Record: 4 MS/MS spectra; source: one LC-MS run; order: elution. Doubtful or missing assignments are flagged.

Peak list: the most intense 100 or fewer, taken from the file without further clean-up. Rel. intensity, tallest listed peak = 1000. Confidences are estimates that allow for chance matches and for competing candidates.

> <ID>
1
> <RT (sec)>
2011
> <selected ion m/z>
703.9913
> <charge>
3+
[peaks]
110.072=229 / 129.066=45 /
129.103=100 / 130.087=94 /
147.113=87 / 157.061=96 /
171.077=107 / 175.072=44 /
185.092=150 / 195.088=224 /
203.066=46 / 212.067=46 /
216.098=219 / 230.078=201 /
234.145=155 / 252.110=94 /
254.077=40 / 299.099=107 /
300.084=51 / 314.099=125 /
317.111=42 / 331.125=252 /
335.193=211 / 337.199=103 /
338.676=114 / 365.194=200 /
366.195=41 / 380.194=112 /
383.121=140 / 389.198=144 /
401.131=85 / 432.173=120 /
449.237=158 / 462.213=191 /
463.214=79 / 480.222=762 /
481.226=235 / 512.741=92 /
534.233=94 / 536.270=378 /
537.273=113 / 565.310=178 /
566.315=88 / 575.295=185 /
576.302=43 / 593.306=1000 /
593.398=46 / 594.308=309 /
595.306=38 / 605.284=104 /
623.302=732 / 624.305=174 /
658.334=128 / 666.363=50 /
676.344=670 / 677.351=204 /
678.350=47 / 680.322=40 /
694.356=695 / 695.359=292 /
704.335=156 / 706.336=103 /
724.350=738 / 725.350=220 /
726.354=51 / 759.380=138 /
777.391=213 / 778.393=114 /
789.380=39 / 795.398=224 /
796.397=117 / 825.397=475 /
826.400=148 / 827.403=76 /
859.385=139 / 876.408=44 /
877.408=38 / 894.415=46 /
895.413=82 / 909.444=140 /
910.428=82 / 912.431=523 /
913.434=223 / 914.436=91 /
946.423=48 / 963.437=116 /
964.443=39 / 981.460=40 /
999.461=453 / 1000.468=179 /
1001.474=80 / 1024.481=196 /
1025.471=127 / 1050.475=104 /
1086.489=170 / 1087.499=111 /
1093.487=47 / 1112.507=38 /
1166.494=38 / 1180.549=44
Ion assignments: y1 147.11; y2 234.15; y3 335.19; y4 449.24; y5 536.27; y6 623.30; y7 724.35; y8 825.40; y9 912.43; y10 999.46; y11 1086.49; b2 195.09; b3 252.11; b4 365.19; b5 480.22; b6 593.31; b7 694.36; b8 795.40; b9 909.44; b10 1024.48; b10++ 512.74; y1-H2O 129.10; y1-NH3 130.09; y7-H2O 706.34; y9-H2O 894.42; y10-H2O 981.46; b5-H2O 462.21; b6-H2O 575.30; b7-H2O 676.34; b7-H2O++ 338.68; b8-H2O 777.39; b8-H2O++ 389.20; b11-H2O 1093.49; a4 337.20; a6 565.31; a7 666.36; internal SS-H2O 157.06; internal SS 175.07; internal N(+0.98)S 203.07; internal TN 216.10; internal NN(+0.98) 230.08; internal NN(+0.98)S-H2O 299.10; internal NN(+0.98)S 317.11; internal TNN(+0.98) 331.13; internal TTNN(+0.98) 432.17; Imm-H 110.07; b4 isotope 366.20; b5-H2O isotope 463.21; b5 isotope 481.23; y5 isotope 537.27; a6 isotope 566.32; b6-H2O isotope 576.30; b6 isotope 594.31; b6 2nd isotope 595.31; y6 isotope 624.31; b7-H2O isotope 677.35; b7-H2O 2nd isotope 678.35; b7 isotope 695.36; y7 isotope 725.35; y7 2nd isotope 726.35; b8-H2O isotope 778.39; b8 isotope 796.40; y8 isotope 826.40; y8 2nd isotope 827.40; y9 isotope 913.43; y9 2nd isotope 914.44; y10 isotope 1000.47; y10 2nd isotope 1001.47; y11 isotope 1087.50
Likeliest peptide: HGGLDLTTNN(+0.98)SSSTTSSNTSK
Est. probability: 85%
Lower-ranked matches: HGGLDLTTN(+0.98)NSSSTTSSNTSK (15%)
Too few site-determining ions to place the modification firmly.
Formula: C82H136N26O39; Observed mass: 2108.952 Da

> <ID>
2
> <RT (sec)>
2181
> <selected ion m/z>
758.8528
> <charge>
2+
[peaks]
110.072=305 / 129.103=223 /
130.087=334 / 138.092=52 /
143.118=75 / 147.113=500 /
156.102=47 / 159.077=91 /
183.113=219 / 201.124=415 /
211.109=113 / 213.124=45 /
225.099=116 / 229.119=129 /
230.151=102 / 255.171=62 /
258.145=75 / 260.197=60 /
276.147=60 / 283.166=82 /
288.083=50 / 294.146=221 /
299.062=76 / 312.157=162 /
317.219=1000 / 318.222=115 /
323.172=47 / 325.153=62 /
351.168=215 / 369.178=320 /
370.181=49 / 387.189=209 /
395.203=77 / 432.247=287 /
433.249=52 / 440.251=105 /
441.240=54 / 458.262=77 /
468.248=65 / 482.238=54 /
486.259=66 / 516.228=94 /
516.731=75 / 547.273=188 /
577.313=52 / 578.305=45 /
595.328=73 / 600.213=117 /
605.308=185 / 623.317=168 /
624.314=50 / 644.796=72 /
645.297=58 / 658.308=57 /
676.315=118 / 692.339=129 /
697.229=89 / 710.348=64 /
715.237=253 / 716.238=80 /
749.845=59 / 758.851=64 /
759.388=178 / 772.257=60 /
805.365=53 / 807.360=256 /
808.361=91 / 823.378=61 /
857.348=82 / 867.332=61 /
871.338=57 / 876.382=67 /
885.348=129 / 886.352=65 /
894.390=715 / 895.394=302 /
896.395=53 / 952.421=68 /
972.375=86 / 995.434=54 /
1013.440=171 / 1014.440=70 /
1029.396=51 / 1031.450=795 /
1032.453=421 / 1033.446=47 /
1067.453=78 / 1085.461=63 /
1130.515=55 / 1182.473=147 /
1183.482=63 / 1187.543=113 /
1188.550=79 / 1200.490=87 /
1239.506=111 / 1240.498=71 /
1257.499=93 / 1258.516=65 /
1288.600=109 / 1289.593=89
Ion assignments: y1 147.11; y2 260.20; y3 317.22; y4 432.25; y5 547.27; y6 676.32; y7 807.36; y8 894.39; y9 1031.45; y9++ 516.23; y10 1130.52; y11 1187.54; y12 1288.60; y12++ 644.80; b2 229.12; b4 387.19; b5 486.26; b6 623.32; b7 710.35; b10 1085.46; b11 1200.49; b12 1257.50; y1-H2O 129.10; y1-NH3 130.09; y6-H2O 658.31; y8-H2O 876.38; y9-H2O 1013.44; b2-H2O 211.11; b3-H2O 312.16; b4-H2O 369.18; b5-H2O 468.25; b6-H2O 605.31; b7-H2O 692.34; b8-H2O 823.38; b9-H2O 952.42; b10-H2O 1067.45; b11-H2O 1182.47; b12-H2O 1239.51; a2 201.12; a5 458.26; prec-H2O++ 749.85; prec++ 758.85; internal TG 159.08; internal HS 225.10; internal VTG 258.15; internal DN(+0.98)G 288.08; internal TGVH 395.20; Imm-H 110.07; y3 isotope 318.22; b4-H2O isotope 370.18; y4 isotope 433.25; y9++ isotope 516.73; y12++ isotope 645.30; y7 isotope 808.36; y8 isotope 895.39; y8 2nd isotope 896.40; y9-H2O isotope 1014.44; y9 isotope 1032.45; b11-H2O isotope 1183.48; y11 isotope 1188.55; b12-H2O isotope 1240.50; y12 isotope 1289.59
Likeliest peptide: EVTGVHSMEDN(+0.98)GIK
Est. probability: 99%
Lower-ranked matches: n/a
Formula: C62H101N17O25S; Observed mass: 1515.691 Da

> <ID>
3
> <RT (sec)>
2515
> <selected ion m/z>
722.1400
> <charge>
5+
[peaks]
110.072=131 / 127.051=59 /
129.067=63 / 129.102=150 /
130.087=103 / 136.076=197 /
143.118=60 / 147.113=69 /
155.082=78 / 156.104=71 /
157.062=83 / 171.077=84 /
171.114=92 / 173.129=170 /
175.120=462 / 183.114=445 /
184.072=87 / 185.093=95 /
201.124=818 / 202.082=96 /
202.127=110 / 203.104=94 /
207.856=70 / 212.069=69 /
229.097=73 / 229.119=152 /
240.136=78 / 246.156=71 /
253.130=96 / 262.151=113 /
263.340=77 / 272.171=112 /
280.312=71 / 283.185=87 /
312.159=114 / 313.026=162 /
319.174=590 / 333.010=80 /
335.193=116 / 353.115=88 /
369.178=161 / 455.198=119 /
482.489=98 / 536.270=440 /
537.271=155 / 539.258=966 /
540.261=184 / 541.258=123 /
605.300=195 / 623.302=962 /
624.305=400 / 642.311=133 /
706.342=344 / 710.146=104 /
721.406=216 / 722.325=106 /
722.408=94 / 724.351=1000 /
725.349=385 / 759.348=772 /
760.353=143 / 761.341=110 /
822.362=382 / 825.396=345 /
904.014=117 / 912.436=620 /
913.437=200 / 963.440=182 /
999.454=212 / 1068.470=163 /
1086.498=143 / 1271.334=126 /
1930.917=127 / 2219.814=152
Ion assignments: y1 147.11; y3 335.19; y5 536.27; y6 623.30; y7 724.35; y8 825.40; y9 912.44; y10 999.45; y11 1086.50; b2 229.12; b6++ 312.16; y1-H2O 129.10; y1-NH3 130.09; y7-H2O 706.34; y11-H2O 1068.47; b4-H2O 369.18; b6-H2O 605.30; a2 201.12; internal GI-CO 143.12; internal GI 171.11; internal NS-H2O 184.07; internal TT-H2O 185.09; internal NS 202.08; internal TT 203.10; Imm-H 110.07; a2 isotope 202.13; y5 isotope 537.27; y6 isotope 624.31; y7 isotope 725.35; y9 isotope 913.44
Likeliest peptide: EVTGVHSMEDNGIKHGGLDLTTNNSSSTTSSNTSK picked at isotope +1
Est. probability: 50%
Lower-ranked matches: EVTGVHSMEDN(+0.98)GIKHGGLDLTTNNSSSTTSSNTSK (30%); something else (20%)
The 1 Da shift has two readings: isotope or deamidation.
Observed mass: 3605.664 Da (M+1 peak)

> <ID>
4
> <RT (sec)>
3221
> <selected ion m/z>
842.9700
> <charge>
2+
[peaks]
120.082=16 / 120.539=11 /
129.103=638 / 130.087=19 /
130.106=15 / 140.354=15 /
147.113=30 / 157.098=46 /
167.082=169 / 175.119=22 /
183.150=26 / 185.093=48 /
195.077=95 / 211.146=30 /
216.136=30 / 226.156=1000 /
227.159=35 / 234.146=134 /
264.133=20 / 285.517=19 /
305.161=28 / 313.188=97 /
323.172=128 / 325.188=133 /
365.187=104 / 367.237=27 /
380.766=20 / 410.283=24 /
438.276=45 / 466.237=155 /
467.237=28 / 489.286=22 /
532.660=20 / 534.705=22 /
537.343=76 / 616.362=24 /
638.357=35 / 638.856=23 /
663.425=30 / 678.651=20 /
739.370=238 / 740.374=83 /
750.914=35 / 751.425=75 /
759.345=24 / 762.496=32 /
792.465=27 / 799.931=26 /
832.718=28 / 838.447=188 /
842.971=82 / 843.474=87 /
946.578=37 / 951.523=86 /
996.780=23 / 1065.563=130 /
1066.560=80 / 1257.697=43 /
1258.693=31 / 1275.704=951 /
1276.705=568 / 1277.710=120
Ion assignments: y1 147.11; y2 234.15; y3 365.19; y4 466.24; y7 739.37; y9 951.52; y10 1065.56; y12 1275.70; y12++ 638.36; b2 185.09; b9 946.58; y1-H2O 129.10; y1-NH3 130.09; y2-H2O 216.14; y12-H2O 1257.70; b2-H2O 167.08; b3-H2O 264.13; b5-H2O 489.29; a2 157.10; prec++ 842.97; internal PL-CO 183.15; internal PL 211.15; internal PK 226.16; internal SPK 313.19; internal PLN 325.19; internal PLNL 438.28; internal PLNLV 537.34; internal PKPLNL 663.43; y1-H2O isotope 130.11; internal PK isotope 227.16; y4 isotope 467.24; y12++ isotope 638.86; y7 isotope 740.37; prec++ isotope 843.47; y10 isotope 1066.56; y12-H2O isotope 1258.69; y12 isotope 1276.71; y12 2nd isotope 1277.71
Likeliest peptide: PSPKPLNLVSSVTMSK
Est. probability: 99%
Lower-ranked matches: n/a
Formula: C74H129N19O23S; Observed mass: 1683.925 Da

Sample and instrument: Sample species: Homo sapiens. Digestion of the proteins employed trypsin. The data were collected using HCD fragmentation.